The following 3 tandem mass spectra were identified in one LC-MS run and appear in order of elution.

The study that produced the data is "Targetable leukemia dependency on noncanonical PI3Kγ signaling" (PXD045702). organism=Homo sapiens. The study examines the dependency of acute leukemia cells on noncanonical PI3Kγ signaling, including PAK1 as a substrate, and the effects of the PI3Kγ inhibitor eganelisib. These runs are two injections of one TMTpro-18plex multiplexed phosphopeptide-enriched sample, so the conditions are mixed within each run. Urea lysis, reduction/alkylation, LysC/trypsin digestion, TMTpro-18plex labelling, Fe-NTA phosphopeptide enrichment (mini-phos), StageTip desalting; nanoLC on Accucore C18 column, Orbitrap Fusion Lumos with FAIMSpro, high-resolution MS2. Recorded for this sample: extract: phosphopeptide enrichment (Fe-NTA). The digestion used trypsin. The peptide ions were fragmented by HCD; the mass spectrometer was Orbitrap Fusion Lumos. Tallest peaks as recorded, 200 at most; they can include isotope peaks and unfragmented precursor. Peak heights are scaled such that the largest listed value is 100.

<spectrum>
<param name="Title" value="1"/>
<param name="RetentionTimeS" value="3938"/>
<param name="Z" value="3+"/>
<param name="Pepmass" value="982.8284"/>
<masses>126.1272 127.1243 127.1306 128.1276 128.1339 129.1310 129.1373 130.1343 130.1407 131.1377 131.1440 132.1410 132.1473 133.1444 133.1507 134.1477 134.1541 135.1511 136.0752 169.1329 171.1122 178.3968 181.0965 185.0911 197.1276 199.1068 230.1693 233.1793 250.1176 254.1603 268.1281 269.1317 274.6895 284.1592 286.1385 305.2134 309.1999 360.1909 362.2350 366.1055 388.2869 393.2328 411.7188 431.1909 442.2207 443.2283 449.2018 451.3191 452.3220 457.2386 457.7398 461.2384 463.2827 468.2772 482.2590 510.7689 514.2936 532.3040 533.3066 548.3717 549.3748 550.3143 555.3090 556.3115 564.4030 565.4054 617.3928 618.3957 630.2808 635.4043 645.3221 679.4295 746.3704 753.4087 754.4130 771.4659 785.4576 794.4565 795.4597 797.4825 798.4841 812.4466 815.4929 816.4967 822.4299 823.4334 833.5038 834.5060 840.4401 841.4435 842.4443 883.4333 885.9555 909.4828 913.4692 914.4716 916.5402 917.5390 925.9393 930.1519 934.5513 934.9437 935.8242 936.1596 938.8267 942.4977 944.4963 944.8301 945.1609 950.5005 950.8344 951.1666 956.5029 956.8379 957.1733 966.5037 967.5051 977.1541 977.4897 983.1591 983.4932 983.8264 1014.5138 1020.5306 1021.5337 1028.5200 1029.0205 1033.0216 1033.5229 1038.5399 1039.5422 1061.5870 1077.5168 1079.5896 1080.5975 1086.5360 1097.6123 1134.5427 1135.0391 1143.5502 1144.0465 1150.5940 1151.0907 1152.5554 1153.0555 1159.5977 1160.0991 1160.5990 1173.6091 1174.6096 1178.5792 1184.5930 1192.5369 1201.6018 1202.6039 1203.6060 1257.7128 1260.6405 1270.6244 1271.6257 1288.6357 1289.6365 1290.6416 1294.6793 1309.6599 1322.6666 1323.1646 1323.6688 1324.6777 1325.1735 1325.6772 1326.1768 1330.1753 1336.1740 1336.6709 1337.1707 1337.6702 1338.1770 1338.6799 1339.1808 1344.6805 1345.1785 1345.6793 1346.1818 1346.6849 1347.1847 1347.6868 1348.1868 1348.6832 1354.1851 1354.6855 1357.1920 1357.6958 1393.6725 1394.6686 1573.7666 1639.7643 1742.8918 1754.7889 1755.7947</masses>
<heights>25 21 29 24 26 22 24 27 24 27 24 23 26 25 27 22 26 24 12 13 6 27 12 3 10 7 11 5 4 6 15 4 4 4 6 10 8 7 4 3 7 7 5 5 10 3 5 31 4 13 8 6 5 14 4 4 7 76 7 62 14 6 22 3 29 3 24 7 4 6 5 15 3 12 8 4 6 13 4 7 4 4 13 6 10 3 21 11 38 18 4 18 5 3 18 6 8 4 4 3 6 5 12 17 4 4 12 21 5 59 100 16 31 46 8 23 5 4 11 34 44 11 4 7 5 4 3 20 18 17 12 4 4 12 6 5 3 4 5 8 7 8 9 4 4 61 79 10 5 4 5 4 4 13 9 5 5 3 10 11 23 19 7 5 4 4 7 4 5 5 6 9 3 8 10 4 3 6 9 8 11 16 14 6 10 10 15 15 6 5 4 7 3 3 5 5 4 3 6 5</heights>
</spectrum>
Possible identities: {"(+304.21)-YSPTSPTYSPTSPVYTPTS(+79.97)PK(+304.21)": "90%", "(+304.21)-YSPTSPTYSPTSPVYTPT(+79.97)SPK(+304.21)": "5%"}
The doubt is over which residue is modified.
Labelled peaks, taking the likeliest candidate: y2 at 548.3717 | b5 at 840.4401 | y1 at 451.3191 | y15-H3PO4++ at 956.5029 | reporter ion at 127.1306 | reporter ion at 131.1377 | reporter ion at 133.1507 | reporter ion at 130.1343 | reporter ion at 128.1339 | reporter ion at 132.1473 | reporter ion at 134.1541 | reporter ion at 133.1444 | reporter ion at 126.1272 | reporter ion at 135.1511 | reporter ion at 128.1276 | reporter ion at 131.1440 | reporter ion at 130.1407 | reporter ion at 129.1373 | y3-H3PO4 at 617.3928 | reporter ion at 132.1410 | b9 at 1288.6357 | reporter ion at 129.1310 | reporter ion at 134.1477 | b2 at 555.3090 | reporter ion at 127.1243 | b9 M+1 at 1289.6365 | b5 M+1 at 841.4435 | y5 at 913.4692 | b7 at 1038.5399 | internal SPT-H2O at 268.1281 | y2 M+1 at 549.3748 | b1 at 468.2772 | b8 at 1201.6018 | y5-H3PO4 at 815.4929 | y5++ at 457.2386 | b4 at 753.4087 | immonium Y at 136.0752 | b7 M+1 at 1039.5422 | b9-H2O M+1 at 1271.6257 | precursor-NH3+++ M+1 at 977.4897 | tag ion at 305.2134 | b9-H2O at 1270.6244 | b5-H2O at 822.4299 | b8 M+1 at 1202.6039 | y6-H3PO4 at 916.5402 | y5++ M+1 at 457.7398 | y3-H3PO4++ at 309.1999 | b4 M+1 at 754.4130 | b7-H2O at 1020.5306 | internal PVY at 360.1909 | b9 M+2 at 1290.6416 | y3-H3PO4 M+1 at 618.3957 | y5 M+1 at 914.4716 | internal PVYT at 461.2384 | internal SPT at 286.1385 | y5-H3PO4 M+1 at 816.4967 | internal PTSPVY at 645.3221 | b7-H2O M+1 at 1021.5337 | internal SPTY at 449.2018 | b12 at 1573.7666 | a8 at 1173.6091 | b8 M+2 at 1203.6060 | precursor-NH3+++ at 977.1541 | internal PTSPV at 482.2590 | y6-H3PO4 M+1 at 917.5390 | a5 at 812.4466 | a8 M+1 at 1174.6096 | y1 M+1 at 452.3220 | y6 at 1014.5138 | internal SPV at 284.1592 | b5 M+2 at 842.4443 | internal SPT-H2O M+1 at 269.1317 | y2++ at 274.6895 | b5-H2O M+1 at 823.4334 | b2 M+1 at 556.3115 | internal PTS(+79.97) at 366.1055 | a9 at 1260.6405

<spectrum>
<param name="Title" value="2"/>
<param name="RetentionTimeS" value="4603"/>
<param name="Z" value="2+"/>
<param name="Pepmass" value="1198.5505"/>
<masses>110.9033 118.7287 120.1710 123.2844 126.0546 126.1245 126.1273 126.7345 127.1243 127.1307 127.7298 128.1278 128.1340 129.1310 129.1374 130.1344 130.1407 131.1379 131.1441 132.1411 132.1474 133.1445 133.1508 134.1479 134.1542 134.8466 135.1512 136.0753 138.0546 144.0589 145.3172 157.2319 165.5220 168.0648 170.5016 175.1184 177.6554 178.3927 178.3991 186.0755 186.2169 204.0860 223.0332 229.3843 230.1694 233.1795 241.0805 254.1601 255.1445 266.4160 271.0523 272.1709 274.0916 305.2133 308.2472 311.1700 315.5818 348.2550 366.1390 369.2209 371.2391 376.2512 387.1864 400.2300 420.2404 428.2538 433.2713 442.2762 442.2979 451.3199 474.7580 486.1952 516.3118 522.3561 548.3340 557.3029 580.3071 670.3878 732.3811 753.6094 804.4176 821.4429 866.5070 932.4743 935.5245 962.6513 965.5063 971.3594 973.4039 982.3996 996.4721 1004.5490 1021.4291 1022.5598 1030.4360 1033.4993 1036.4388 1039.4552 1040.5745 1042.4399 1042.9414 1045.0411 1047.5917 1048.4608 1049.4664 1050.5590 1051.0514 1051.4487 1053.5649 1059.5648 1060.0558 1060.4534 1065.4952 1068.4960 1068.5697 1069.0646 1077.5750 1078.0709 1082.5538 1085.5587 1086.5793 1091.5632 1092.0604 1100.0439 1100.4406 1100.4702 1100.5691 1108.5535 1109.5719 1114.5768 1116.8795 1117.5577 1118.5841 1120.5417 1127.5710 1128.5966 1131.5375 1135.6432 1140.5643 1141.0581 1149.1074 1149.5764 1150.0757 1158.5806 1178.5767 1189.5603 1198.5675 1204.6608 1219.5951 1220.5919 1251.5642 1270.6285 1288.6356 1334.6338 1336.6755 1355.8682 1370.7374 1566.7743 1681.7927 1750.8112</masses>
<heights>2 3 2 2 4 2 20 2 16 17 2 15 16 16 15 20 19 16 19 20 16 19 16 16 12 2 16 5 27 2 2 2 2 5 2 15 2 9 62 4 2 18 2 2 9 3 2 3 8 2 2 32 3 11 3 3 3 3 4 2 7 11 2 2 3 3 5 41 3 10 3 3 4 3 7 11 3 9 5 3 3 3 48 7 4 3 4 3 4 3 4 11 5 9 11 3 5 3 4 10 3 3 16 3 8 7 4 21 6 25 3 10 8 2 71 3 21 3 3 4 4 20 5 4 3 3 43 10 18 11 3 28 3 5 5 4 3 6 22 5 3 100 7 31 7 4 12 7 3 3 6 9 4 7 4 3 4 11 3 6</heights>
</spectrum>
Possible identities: {"(+304.21)-AGM(+15.99)SSNQS(+79.97)ISS(+79.97)PVLDAVPR": "85%", "(+304.21)-AGM(+15.99)S(+79.97)SNQSISS(+79.97)PVLDAVPR": "5%"}
The doubt is over which residue is modified.
Labelled peaks, taking the likeliest candidate: y8 at 866.5070 | y4 at 442.2762 | y2 at 272.1709 | reporter ion at 126.1273 | reporter ion at 132.1411 | reporter ion at 130.1344 | reporter ion at 131.1441 | reporter ion at 133.1445 | reporter ion at 130.1407 | reporter ion at 127.1307 | reporter ion at 127.1243 | reporter ion at 134.1479 | reporter ion at 131.1379 | reporter ion at 129.1310 | reporter ion at 133.1508 | reporter ion at 128.1340 | reporter ion at 132.1474 | reporter ion at 135.1512 | reporter ion at 129.1374 | y1 at 175.1184 | reporter ion at 128.1278 | reporter ion at 134.1542 | tag ion at 305.2133 | y5 at 557.3029 | b1 at 376.2512 | y10-H3PO4 at 1022.5598 | y6 at 670.3878 | y2-NH3 at 255.1445 | b8-H3PO4 at 1065.4952 | y3 at 371.2391 | b9-H3PO4 at 1178.5767 | b7-CH4SO at 932.4743 | y11-H3PO4 at 1135.6432 | b2 at 433.2713 | y10 at 1120.5417 | b7 at 996.4721 | b3-CH4SO at 516.3118 | y17-H2O++ at 973.4039 | y9-H3PO4 at 935.5245 | b6-CH4SO at 804.4176 | b3 at 580.3071 | y9 at 1033.4993 | a1 at 348.2550 | y2-H2O at 254.1601 | reporter ion at 126.1245

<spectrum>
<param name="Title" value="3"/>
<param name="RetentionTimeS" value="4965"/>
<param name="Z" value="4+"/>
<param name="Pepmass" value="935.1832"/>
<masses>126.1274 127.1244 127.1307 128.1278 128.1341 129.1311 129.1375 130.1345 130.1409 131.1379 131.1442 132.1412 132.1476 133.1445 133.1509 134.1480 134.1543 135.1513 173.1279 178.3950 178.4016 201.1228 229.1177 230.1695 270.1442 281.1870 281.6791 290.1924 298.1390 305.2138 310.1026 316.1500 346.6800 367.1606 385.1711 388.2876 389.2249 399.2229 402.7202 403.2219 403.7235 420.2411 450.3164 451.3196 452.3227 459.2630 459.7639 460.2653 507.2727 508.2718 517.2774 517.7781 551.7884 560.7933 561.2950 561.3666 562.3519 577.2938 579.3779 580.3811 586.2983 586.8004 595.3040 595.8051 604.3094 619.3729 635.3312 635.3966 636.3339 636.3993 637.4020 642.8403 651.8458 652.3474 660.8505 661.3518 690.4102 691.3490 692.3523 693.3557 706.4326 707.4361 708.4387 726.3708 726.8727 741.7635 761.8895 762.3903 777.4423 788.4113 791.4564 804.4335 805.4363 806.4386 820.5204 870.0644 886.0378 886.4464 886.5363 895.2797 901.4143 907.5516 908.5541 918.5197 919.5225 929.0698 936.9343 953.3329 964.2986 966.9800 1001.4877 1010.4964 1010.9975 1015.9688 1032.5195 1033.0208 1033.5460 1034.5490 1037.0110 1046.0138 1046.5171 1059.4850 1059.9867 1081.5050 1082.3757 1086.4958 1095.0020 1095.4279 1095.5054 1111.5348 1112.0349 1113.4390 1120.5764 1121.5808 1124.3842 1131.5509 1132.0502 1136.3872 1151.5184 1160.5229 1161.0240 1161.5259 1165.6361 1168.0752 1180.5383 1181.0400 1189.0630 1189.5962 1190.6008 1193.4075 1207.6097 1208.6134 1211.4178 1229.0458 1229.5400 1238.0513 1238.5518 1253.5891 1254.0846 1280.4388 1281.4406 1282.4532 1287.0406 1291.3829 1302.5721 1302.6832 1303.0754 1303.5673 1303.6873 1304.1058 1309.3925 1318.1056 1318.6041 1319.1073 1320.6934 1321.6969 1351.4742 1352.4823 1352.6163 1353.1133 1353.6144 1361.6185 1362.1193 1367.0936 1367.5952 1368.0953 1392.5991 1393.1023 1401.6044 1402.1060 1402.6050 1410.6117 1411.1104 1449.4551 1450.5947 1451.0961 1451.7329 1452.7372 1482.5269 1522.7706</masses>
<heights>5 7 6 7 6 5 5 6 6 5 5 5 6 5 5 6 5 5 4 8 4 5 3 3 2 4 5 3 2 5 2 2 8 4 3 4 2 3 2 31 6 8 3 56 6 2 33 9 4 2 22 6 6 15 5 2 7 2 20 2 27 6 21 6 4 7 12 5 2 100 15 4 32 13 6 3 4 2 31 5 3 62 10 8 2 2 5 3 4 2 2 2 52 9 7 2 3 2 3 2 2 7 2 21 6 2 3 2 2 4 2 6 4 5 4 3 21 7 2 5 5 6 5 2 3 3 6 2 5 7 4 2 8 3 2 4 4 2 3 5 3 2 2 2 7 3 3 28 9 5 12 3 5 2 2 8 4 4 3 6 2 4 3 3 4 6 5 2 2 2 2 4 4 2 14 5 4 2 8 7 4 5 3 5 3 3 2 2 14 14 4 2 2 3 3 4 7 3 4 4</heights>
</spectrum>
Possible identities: {"(+304.21)-DSQGLLDSSLMASGTAS(+79.97)RS(+79.97)EDEESLAGQK(+304.21)": "95%"}
Labelled peaks: y3 at 636.3993 | y4 at 707.4361 | y1 at 451.3196 | b5 at 805.4363 | b4 at 692.3523 | b9-H2O at 1189.5962 | b7 at 1033.5460 | b6 at 918.5197 | y2 at 579.3779 | y3 M+1 at 637.4020 | b10 at 1320.6934 | y23-H2O++ M+1 at 1402.1060 | y23-H2O++ at 1401.6044 | b9 at 1207.6097 | b3 at 635.3312 | y4 M+1 at 708.4387 | b9-H2O M+1 at 1190.6008 | b5 M+1 at 806.4386 | b8 at 1120.5764 | b1 at 420.2411 | b21-H3PO4++ at 1238.0513 | b11 at 1451.7329 | y3-NH3 at 619.3729 | b7 M+1 at 1034.5490 | reporter ion at 127.1244 | y2-NH3 at 562.3519 | b20-H3PO4++ at 1180.5383 | y6 at 907.5516 | y5 at 820.5204 | reporter ion at 128.1278 | y1 M+1 at 452.3227 | y17-H3PO4++ at 1059.4850 | reporter ion at 127.1307 | reporter ion at 128.1341 | reporter ion at 134.1480 | reporter ion at 130.1409 | reporter ion at 132.1476 | b6 M+1 at 919.5225 | reporter ion at 130.1345 | y18-H3PO4++ at 1095.0020 | b10-H2O at 1302.6832 | reporter ion at 132.1412 | reporter ion at 129.1311 | reporter ion at 131.1379 | reporter ion at 135.1513 | reporter ion at 133.1509 | reporter ion at 133.1445 | reporter ion at 129.1375 | reporter ion at 134.1543 | reporter ion at 131.1442 | b4 M+1 at 693.3557 | tag ion at 305.2138 | reporter ion at 126.1274 | y17-H3PO4++ M+1 at 1059.9867 | y23-H3PO4++ at 1361.6185 | y19-H3PO4++ at 1160.5229 | b23-H3PO4++ at 1367.0936 | y16-H3PO4++ at 1015.9688 | b10 M+1 at 1321.6969 | internal SL at 201.1228 | b22-H3PO4++ M+1 at 1303.0754 | y2-NH3++ at 281.6791 | y18-H3PO4++ M+1 at 1095.5054 | b18-H3PO4++ at 1032.5195 | y23-H2O++ M+2 at 1402.6050 | b21-H3PO4++ M+1 at 1238.5518 | internal SL-CO at 173.1279 | y4-NH3 at 690.4102 | b22-H3PO4++ at 1302.5721 | b24-H2O++ M+1 at 1451.0961 | a5 at 777.4423 | b12 at 1522.7706 | b2 at 507.2727 | b9 M+1 at 1208.6134 | b20-H3PO4++ M+1 at 1181.0400 | y19-H3PO4++ M+1 at 1161.0240 | internal LD at 229.1177 | internal GLLD at 399.2229 | b23-H3PO4++ M+2 at 1368.0953 | b11 M+1 at 1452.7372 | b23-H3PO4++ M+1 at 1367.5952 | b24-H2O++ at 1450.5947 | y2++ at 290.1924 | y23-H3PO4++ M+1 at 1362.1193 | b21++ at 1287.0406 | b18-H3PO4++ M+1 at 1033.0208 | b8 M+1 at 1121.5808 | y14-H3PO4++ at 936.9343 | y8 at 1165.6361 | y13-H3PO4++ at 901.4143 | internal LDS at 316.1500 | y2 M+1 at 580.3811 | b18++ at 1081.5050 | y19-H3PO4++ M+2 at 1161.5259 | b5-NH3 at 788.4113 | internal LDS-H2O at 298.1390 | b2 M+1 at 508.2718 | y23++ M+1 at 1411.1104 | b10-H2O M+1 at 1303.6873 | y23++ at 1410.6117 | y22-H3PO4++ at 1304.1058 | y2-H2O at 561.3666 | b3 M+1 at 636.3339 | b22-H3PO4++ M+2 at 1303.5673 | y6 M+1 at 908.5541